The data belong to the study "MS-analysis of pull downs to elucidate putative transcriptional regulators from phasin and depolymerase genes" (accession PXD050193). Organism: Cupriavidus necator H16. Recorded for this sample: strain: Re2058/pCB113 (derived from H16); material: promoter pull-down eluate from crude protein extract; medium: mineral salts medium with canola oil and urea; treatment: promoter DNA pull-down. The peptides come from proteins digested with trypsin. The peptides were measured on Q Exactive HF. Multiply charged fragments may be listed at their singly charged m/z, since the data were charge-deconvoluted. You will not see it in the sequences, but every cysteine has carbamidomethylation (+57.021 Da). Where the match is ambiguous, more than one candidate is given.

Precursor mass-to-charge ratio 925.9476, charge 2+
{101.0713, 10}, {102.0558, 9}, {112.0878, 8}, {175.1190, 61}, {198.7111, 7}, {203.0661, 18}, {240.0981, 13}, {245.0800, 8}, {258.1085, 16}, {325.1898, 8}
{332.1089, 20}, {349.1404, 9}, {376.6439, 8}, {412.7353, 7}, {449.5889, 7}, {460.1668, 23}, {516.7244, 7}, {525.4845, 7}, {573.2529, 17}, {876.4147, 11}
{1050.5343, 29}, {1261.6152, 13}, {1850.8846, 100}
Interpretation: SDEQIIDALAGEYRDR
Estimated confidence: 90%
Modified residues: none | Precursor error: +0.0 ppm | Matched intensity: 81% | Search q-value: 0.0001 | Source protein: Polyribonucleotide nucleotidyltransferase (pnp, Q0KCT4) | Taxon: Cupriavidus necator | Order taken from the database: S1-D2, I6-D7, A8-D15
Matched peaks:
175.1190  y1
1050.5343  y9
203.0661  b2
332.1089  b3
460.1668  b4
573.2529  b5
1261.6152  y11-NH3
1850.8846  parent
240.0981  int EQ-H2O
258.1085  int EQ
101.0713  imm(Q)
102.0558  imm(E)
112.0878  imm(R-NH3)